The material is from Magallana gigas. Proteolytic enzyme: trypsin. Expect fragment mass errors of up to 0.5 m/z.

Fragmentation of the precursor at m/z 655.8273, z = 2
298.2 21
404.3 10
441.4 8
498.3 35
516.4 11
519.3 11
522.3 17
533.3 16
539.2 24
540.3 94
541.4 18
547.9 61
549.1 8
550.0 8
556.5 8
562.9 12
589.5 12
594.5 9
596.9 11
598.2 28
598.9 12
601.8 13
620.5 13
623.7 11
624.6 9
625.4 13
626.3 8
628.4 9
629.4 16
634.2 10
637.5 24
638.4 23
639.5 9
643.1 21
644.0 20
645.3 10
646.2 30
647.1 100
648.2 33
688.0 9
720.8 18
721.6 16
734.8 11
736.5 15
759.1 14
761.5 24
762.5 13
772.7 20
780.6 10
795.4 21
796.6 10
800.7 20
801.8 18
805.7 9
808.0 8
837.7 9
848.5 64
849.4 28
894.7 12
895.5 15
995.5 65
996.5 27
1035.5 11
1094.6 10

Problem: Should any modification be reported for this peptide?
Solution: No, there is none to report.

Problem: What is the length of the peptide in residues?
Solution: 11 residues.

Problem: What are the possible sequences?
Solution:
1. DTVFSLDEKEK (99%)

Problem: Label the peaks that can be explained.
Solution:
- 298.2: b3-H2O
- 404.3: y3
- 498.3: y8++
- 533.3: y4
- 547.9: y9++
- 645.3: b6-H2O
- 647.1: precursor-H2O++
- 761.5: y6
- 762.5: y6 M+1
- 848.5: y7
- 849.4: y7 M+1
- 995.5: y8
- 996.5: y8 M+1
- 1035.5: b9
- 1094.6: y9

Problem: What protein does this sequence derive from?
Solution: Small ribosomal subunit protein uS10m (A0A8W8I2Z4), residues 189 to 199 (not unique: other genes encoding it, 2).

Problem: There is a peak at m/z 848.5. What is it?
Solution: The ion at m/z 848.5 is y7, corresponding to the last 7 residues (SLDEKEK), charge 1+.

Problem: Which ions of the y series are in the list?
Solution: y3, y4, y6, y7, y8 and y9.